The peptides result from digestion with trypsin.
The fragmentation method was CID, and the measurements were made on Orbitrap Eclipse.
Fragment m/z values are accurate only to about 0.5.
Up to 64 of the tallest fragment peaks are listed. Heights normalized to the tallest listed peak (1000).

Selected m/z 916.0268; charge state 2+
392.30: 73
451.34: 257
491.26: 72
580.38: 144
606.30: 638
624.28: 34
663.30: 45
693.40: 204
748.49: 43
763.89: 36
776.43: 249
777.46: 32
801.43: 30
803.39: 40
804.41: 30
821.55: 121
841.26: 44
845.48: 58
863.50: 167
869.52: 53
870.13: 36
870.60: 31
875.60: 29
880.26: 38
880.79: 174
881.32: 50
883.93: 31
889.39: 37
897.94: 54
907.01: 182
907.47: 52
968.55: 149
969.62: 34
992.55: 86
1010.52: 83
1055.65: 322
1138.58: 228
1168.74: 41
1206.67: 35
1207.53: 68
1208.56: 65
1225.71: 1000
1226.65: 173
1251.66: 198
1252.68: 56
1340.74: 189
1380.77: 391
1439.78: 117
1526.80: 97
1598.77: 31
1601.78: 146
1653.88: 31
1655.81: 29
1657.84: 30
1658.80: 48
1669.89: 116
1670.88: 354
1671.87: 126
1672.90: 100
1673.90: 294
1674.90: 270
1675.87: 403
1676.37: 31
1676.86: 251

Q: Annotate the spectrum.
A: y1 = 451.34, y2 = 580.38, y3 = 693.40, y4 = 821.55, y5 = 968.55, y6 = 1055.65, y7 = 1168.74, y8 = 1225.71, y9 = 1340.74, y10 = 1439.78, b1 = 392.30, b2 = 491.26, b3 = 606.30, b4 = 663.30, b5 = 776.43, b6 = 863.50, b7 = 1010.52, b8 = 1138.58, b9 = 1251.66, b10 = 1380.77, y4-H2O = 803.39, b6-H2O = 845.48, b7-H2O = 992.55, a5 = 748.49, p-H2O++ = 907.01, b5 isotope = 777.46, y5 isotope = 969.62, y8 isotope = 1226.65, b9 isotope = 1252.68

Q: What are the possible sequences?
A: [TMTpro]-SVDGLSFQLEK[TMTpro] (confidence 0.99)

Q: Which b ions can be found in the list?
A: b1, b2, b3, b4, b5, b6, b7, b8, b9 and b10.